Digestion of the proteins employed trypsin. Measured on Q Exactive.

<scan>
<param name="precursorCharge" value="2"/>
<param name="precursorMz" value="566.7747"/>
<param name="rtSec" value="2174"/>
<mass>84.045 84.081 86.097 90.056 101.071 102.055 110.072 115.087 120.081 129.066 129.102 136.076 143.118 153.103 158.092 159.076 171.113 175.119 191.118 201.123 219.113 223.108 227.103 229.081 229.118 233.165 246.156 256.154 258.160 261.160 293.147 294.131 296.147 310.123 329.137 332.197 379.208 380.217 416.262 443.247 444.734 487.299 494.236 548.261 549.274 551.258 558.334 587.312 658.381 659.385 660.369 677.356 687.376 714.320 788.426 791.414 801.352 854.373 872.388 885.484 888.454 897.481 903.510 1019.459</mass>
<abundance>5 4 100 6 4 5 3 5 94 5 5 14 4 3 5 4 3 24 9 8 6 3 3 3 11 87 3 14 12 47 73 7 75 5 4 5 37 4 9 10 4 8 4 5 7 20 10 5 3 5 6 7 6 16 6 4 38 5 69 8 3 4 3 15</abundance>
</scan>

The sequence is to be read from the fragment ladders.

The precursor has m/z 566.7747 and charge 2+, which gives a neutral mass of 1131.535 Da.

Starting from water plus a proton (19.018), the y series reads from the C-terminus:
y1 175.119: +156.101 = R
y3 379.208: +204.089 = a gap that could be F + G
y4 494.236: +115.028 = D
y5 551.258: +57.022 = G
y6 714.320: +163.062 = Y
y7 801.352: +87.032 = S
y8 872.388: +71.036 = A
y9 1019.459: +147.071 = F
Interval from the last y ion to the full peptide (MH+): 113.08 = L/I

The b series goes from the N-terminus, and its starting value is a proton (1.007):
b2 261.160: +260.153 = a gap that could be F + L/I
b3 332.197: +71.037 = A

Reading, N- to C-terminus: LFASYGD[204.089 Da]R (unresolved stretches are given as masses). Mass does not tell L from I, so L stands for either.

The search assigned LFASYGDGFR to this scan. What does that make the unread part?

GF accounts for the 204.089 gap (calc. 204.090).
Its calculated mass is 1131.535 Da, and the precursor gives 1131.535.

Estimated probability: 99%
Fragment matches: 86.097 imm(L/I) | 120.081 imm(F) | 136.076 imm(Y) | 158.092 y1-17 | 159.076 int AS | 175.119 y1 | 191.118 int FA-28 | 219.113 int FA | 233.165 a2 | 261.160 b2 | 332.197 b3 | 379.208 y3 | 494.236 y4 | 551.258 y5 | 714.320 y6 | 801.352 y7 | 854.373 y8-18 | 872.388 y8 | 1019.459 y9